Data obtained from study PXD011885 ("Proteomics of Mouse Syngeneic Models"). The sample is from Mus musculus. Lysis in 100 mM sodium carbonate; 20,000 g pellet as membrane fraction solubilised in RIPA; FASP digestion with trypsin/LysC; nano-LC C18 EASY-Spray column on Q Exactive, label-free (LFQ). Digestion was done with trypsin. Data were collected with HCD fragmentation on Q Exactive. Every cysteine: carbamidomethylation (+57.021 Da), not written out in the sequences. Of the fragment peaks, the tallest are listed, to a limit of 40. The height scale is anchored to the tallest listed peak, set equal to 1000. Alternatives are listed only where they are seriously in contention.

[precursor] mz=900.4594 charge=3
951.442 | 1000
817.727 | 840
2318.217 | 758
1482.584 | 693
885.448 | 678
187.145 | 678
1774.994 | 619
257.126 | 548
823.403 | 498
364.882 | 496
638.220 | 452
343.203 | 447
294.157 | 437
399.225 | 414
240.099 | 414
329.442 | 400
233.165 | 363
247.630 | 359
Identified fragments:
951.44  y16^2
343.20  b3
187.15  a2
Sequence: TIQQTLILANVLEACEHMTTEQR
Reliability: about even, 60%
Observed mass: 2698.356 Da